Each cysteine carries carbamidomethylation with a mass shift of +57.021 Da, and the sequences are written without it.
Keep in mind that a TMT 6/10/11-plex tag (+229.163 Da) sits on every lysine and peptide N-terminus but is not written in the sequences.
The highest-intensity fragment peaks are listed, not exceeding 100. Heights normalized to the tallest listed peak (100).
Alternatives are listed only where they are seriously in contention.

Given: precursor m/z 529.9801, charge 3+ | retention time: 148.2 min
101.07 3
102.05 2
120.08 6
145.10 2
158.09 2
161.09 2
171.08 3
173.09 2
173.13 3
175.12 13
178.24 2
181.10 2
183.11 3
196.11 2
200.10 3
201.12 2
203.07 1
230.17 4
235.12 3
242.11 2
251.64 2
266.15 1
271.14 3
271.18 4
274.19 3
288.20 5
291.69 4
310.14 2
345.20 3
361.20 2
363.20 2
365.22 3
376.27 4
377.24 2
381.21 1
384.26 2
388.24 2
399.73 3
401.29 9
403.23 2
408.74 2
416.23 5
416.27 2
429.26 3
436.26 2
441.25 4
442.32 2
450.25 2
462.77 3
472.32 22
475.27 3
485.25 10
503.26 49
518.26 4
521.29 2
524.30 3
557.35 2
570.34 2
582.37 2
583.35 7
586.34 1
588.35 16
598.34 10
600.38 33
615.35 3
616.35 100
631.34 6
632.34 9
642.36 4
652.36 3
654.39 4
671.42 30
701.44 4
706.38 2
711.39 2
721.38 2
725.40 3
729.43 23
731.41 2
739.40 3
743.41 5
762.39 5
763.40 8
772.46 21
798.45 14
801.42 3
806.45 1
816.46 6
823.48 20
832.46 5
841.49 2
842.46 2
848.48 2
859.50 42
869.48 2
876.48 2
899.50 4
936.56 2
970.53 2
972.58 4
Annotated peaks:
imm. Q: 101.07
int. TA-CO: 145.10
y1-NH3: 158.09
int. TA: 173.09
int. SL-CO: 173.13
y1: 175.12
int. SL-H2O: 183.11
int. AQ: 200.10
int. SL: 201.12
whole tag: 230.17
int. AQA: 271.14
y2-NH3: 271.18
y2: 288.20
b1: 345.20
y3-NH3: 384.26
a2: 388.24
y3: 401.29
b2: 416.23
y4: 472.32
a3: 475.27
b3-H2O: 485.25
b3: 503.26
prec-NH3^3: 524.30
y5-NH3: 583.35
a4: 588.35
b4-H2O: 598.34
y5: 600.38
b4: 616.35
y6-NH3: 654.39
y6: 671.42
a5: 701.44
b5: 729.43
y7: 772.46
b6-H2O: 798.45
b6: 816.46
y8-H2O: 841.49
y8-NH3: 842.46
y8: 859.50
b7-H2O: 899.50
b8-H2O: 970.53
y9: 972.58
Possible sequences:
1. DASLLSTAQALLR, confident
PTMs: only the fixed ones
Precursor error: -0.6 ppm
Matched intensity: 73%
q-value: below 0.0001
Protein: NAD(+) diphosphatase (NUDT13, A0ABI7ZQ66)
Protein positions: 149-161
Order not fixed by the main ion series: none

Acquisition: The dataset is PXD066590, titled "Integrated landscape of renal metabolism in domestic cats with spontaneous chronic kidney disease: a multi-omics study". The sample is from Felis catus. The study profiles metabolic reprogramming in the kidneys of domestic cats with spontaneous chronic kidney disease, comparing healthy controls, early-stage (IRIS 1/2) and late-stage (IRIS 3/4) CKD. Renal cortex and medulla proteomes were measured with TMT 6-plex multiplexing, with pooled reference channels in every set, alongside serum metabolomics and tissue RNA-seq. Recorded for this sample: material: kidney cortex. The protease used was trypsin. Mass spectrometer: Orbitrap Fusion Lumos.